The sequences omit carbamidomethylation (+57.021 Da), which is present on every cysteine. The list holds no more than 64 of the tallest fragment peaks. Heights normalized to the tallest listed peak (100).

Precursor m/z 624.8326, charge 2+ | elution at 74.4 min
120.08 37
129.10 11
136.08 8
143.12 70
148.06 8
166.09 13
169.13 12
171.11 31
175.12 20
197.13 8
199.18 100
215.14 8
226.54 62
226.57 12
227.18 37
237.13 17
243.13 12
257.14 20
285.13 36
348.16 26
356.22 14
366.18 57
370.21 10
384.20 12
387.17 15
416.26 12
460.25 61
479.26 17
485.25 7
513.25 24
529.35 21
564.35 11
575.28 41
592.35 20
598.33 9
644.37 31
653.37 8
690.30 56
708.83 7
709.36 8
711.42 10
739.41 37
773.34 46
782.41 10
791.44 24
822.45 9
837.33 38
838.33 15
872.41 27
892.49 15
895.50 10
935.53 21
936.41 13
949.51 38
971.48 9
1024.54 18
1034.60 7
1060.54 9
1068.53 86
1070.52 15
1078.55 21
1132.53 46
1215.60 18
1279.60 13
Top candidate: GLEGTFDIQIR
Posterior probability: 99%
PTMs: none
Monoisotopic mass: 1247.6510 Da
Mass error: -0.3 ppm
Share of listed intensity explained: 21%
Backbone bonds with an ion: 8 of 10
Source protein: Small ribosomal subunit protein uS9 (rpsI, H9U9R5)
Observed mass: 1247.651 Da
Termini: one end was not made by the enzyme
Residues whose order the peaks leave open: G1-L2, Q9-I10
Fragment assignments:
m/z 143.12: a2
m/z 949.51: y8
m/z 120.08: imm(F)
m/z 644.37: y5
m/z 171.11: b2
m/z 791.44: y6
m/z 1078.55: y9
m/z 529.35: y4
m/z 175.12: y1
m/z 892.49: y7
m/z 416.26: y3
m/z 1060.54: y9-H2O

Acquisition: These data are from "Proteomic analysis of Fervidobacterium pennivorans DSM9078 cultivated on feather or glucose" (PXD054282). The analysed material came from Fervidobacterium pennivorans DSM 9078. Conditions of this sample: strain: DSM 9078; genome: CP003260. enzyme=trypsin. Instrument | Orbitrap Exploris 480.